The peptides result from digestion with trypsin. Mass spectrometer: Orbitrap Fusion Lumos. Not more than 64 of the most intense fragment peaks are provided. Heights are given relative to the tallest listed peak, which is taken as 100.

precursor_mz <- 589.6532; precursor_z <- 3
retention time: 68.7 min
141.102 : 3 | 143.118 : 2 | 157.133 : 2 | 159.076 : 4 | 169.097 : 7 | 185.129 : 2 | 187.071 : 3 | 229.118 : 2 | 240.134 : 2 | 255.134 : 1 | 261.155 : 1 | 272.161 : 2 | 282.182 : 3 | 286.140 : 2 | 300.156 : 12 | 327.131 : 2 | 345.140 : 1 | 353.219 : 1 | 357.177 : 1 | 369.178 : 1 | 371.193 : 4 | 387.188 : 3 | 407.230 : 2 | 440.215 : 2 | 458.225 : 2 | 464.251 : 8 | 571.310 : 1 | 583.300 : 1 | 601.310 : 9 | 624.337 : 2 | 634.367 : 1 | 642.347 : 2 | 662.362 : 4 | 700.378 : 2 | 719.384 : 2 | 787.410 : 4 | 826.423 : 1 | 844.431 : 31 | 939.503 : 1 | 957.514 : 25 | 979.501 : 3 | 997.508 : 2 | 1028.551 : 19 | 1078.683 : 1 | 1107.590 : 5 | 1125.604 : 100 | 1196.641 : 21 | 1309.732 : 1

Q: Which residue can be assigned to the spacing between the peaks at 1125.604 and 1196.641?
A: The gap amounts to 71.037; the matching residue is alanine (A) at residue mass 71.037.

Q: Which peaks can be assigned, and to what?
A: y(11) = 1125.604 | y(8) = 844.431 | y(9) = 957.514 | y(12) = 1196.641 | y(10) = 1028.551 | internal IDA = 300.156 | y(5) = 601.310 | y(4) = 464.251 | internal AP = 169.097 | y(11)-H2O = 1107.590 | y(7) = 787.410 | b(2) = 159.076 | internal DALA = 371.193 | internal AP-CO = 141.102 | internal DA = 187.071 | b(4) = 387.188 | internal LAP = 282.182 | b(3) = 272.161 | y(6) = 700.378 | b(5)-H2O = 440.215 | b(5) = 458.225 | internal AL = 185.129 | b(7) = 642.347 | y(3) = 407.230 | b(7)-H2O = 624.337 | internal APA = 240.134 | internal ID = 229.118 | internal GID = 286.140 | internal AL-CO = 157.133 | y(13) = 1309.732 | internal GIDA = 357.177 | y(8)-H2O = 826.423 | b(6) = 571.310 | b(4)-H2O = 369.178 | y(9)-H2O = 939.503 | internal ALAP = 353.219

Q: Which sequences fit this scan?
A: TGIDALAPALGSVHGPYK (confidence 0.99)

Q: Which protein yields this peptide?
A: Fructose-bisphosphate aldolase (fba, P67477), residues 168 to 185.

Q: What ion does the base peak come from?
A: The signal at m/z 1125.604 is annotated y(11): the last 11 residues (PALGSVHGPYK), charge 1+.

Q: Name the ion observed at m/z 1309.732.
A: At m/z 1309.732: y(13), corresponding to the last 13 residues (LAPALGSVHGPYK), charge 1+.

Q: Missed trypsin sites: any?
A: None present.